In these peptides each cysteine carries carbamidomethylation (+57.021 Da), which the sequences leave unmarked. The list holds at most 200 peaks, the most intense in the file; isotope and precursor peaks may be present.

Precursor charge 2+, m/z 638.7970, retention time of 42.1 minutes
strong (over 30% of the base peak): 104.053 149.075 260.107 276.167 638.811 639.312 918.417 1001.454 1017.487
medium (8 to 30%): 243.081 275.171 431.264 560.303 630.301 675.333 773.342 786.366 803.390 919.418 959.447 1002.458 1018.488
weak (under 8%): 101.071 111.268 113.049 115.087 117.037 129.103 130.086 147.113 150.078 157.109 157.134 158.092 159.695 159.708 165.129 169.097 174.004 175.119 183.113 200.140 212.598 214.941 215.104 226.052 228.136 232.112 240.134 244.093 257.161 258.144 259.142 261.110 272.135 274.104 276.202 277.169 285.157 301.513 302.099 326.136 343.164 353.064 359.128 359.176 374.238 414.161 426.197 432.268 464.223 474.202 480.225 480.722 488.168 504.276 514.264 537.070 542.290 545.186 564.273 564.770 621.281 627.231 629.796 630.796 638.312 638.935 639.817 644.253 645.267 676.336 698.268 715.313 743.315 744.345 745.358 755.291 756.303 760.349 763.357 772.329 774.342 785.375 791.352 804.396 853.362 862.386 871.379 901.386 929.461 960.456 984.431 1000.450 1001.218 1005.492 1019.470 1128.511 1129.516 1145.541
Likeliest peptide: MQVDQDEGVQK (99%)
PTMs: none | Chemical formula: C51H85N15O21S | Measured neutral mass: 1275.579 Da
Ions assigned: 260.107 (b2) | 104.053 (immonium M) | 1017.487 (y9) | 918.417 (y8) | 1018.488 (y9 isotope) | 243.081 (b2-NH3) | 919.418 (y8 isotope) | 560.303 (y5) | 431.264 (y4) | 803.390 (y7) | 275.171 (y2) | 675.333 (y6) | 786.366 (y7-NH3) | 1128.511 (y10-NH3) | 258.144 (y2-NH3) | 147.113 (y1) | 564.273 (y10-H2O^2+) | 359.176 (b3) | 261.110 (b2 isotope) | 257.161 (y2-H2O) | 129.103 (y1-H2O) | 564.770 (y10-H2O^2+ isotope) | 1129.516 (y10-NH3 isotope) | 200.140 (int. QV-CO) | 804.396 (y7 isotope) | 101.071 (immonium Q) | 901.386 (y8-NH3) | 1145.541 (y10) | 232.112 (a2) | 1000.450 (y9-NH3) | 244.093 (int. DQ) | 343.164 (int. QVD) | 130.086 (y1-NH3) | 785.375 (y7-H2O) | 542.290 (y5-H2O) | 474.202 (b4) | 302.099 (int. DEG) | 228.136 (int. QV) | 432.268 (y4 isotope) | 676.336 (y6 isotope) | 374.238 (y3) | 629.796 (parent-H2O^2+) | 285.157 (int. GVQ) | 215.104 (int. VD)
Probable second peptide in the scan: RDIEGSDIDTR, charge 2, m/z 638.81; its peaks: 175.119 (y1) | 272.135 (b2) | 276.167 (y2) | 504.276 (y4) | 514.264 (b4) | 763.357 (y7) | 773.342 (b7) | 1001.454 (b9) | 1005.492 (y9)

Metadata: Proteolytic enzyme: trypsin. Instrument: Q Exactive (fragmentation by HCD).